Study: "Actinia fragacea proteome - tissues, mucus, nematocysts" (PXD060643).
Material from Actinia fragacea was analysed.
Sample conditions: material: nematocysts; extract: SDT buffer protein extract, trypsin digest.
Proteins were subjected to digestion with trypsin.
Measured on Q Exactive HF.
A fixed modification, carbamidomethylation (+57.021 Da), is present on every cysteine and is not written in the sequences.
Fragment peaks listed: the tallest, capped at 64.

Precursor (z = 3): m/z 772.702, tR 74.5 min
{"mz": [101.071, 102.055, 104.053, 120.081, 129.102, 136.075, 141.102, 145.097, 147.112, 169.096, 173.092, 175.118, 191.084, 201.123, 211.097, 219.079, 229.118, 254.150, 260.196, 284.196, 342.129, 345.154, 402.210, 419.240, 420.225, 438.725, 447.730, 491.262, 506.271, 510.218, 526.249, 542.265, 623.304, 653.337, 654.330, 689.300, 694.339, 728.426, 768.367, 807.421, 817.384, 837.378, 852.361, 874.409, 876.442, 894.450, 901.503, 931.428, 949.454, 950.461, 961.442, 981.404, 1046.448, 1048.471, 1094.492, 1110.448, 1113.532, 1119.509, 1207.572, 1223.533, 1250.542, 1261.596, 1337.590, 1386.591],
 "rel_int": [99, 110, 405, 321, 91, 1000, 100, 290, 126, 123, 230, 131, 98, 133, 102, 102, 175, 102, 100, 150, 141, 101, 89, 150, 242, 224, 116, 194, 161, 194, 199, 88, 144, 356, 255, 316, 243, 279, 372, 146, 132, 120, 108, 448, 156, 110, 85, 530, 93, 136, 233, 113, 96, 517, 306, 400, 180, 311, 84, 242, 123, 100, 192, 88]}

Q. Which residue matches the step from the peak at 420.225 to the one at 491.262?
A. The two peaks differ by 71.037; this matches alanine (A), residue mass 71.037.

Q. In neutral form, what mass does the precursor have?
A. The m/z less the proton mass (1.00728), all multiplied by 3, is 2315.084 Da.

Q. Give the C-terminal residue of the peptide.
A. Lysine, i.e. K.

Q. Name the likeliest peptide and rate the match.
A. TAPAPEDIAISMASSGYYACLK, probability 0.99

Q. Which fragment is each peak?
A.
mz,ion
147.112,y1
260.196,y2
420.225,y3
491.262,y4
654.330,y5
817.384,y6
874.409,y7
961.442,y8
1048.471,y9
1119.509,y10
1250.542,y11
1337.590,y12
173.092,b2
129.102,y1-H2O
145.097,a2
141.102,internal AP-CO
169.096,internal AP
191.084,internal SM-CO
201.123,internal IS
219.079,internal SM
229.118,internal DI
342.129,internal PED
510.218,internal PAPED
526.249,internal PEDIA
623.304,internal PAPEDI
102.055,imm. E
104.053,imm. M
136.075,imm. Y

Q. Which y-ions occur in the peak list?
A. y1, y2, y3, y4, y5, y6, y7, y8, y9, y10, y11 and y12.

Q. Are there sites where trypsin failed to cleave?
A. No missed cleavages.

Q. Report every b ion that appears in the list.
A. b2.